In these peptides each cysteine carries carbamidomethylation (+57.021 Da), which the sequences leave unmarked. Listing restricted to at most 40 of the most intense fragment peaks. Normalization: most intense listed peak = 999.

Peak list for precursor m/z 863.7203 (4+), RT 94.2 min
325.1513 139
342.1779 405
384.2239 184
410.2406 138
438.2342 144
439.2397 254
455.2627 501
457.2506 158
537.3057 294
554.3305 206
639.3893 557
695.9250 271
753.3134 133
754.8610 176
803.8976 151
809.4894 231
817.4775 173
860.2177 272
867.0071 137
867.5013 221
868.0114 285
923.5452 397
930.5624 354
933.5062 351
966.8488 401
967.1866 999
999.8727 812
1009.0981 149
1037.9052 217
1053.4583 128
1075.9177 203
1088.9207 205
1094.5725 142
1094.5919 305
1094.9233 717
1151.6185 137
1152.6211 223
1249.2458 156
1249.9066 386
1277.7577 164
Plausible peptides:
#1 AVGNIVTGDDHQTQAVLDAGVLPHLLTLLQSQK - 0.90
Molecular formula: C151H251N43O49
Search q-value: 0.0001
Residues whose order the peaks leave open: A1-V2, G3-N4, T7-V16, A19-V21, P23-L25, T27-K33
Fragment ions: b4-NH3 (325.1513), b4 (342.1779), internal-VGNI (384.2239), b5-NH3 (438.2342), b5 (455.2627), b6-NH3 (537.3057), b6 (554.3305), y11++ (639.3893), y12++ (695.9250), b16++ (803.8976), y15++ (809.4894), y7 (817.4775), y16++ (867.0071), y16++ M+1 (867.5013), y17++ (923.5452), y8 (930.5624), y27+++ (966.8488), y27+++ M+1 (967.1866), y28+++ (999.8727), y31+++ (1094.5919), y31+++ M+1 (1094.9233), y11 (1277.7577)

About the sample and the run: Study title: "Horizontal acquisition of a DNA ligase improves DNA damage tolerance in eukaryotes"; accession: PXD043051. The sample was sourced from Adineta vaga. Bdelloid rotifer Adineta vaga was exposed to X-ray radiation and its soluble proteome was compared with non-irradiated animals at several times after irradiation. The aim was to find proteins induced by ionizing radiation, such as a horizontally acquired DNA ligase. Conditions of this sample: material: whole animal soluble protein extract. The proteins underwent trypsin digestion. Acquisition instrument: timsTOF Pro.